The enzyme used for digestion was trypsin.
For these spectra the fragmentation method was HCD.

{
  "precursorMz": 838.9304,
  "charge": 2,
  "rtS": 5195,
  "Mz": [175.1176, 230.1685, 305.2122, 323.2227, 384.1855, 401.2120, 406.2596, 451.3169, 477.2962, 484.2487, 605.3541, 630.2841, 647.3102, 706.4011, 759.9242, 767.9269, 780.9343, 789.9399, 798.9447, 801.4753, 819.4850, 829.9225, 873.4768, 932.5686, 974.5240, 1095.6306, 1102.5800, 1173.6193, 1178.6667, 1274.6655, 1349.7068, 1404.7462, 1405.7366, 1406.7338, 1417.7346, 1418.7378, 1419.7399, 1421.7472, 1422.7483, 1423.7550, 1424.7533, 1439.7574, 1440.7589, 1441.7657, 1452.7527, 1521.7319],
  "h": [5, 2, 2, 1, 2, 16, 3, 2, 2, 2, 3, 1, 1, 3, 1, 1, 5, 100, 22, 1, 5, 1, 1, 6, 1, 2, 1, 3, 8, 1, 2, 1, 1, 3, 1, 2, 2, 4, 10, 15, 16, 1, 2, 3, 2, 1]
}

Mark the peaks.
175.12 [y1 +R] | 401.21 [y3 +PE] | 406.26 [b1 +[+304.2071]-T] | 477.30 [b2 +A] | 605.35 [b3 +Q] | 706.40 [b4 +T] | 819.49 [b5 +L] | 932.57 [b6 +L] | 1095.63 [b7 +Y] | 384.19 [y3-17] | 484.25 [y4-98] | 647.31 [y5-98] | 873.48 [y7-98] | 974.52 [y8-98] | 1102.58 [y9-98] | 1173.62 [y10-98] | 801.48 [b5-18] | 1178.67 [b8-98] | 789.94 [precursor-98^2+] | 829.92 [precursor-18^2+] | 305.21 [intact tag]

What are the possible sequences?
* [+304.2071]-TAQTLLYT[+79.9663]PER | confident

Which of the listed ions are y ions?
y1 and y3.

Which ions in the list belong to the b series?
b1, b2, b3, b4, b5, b6 and b7.

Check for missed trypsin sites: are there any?
None.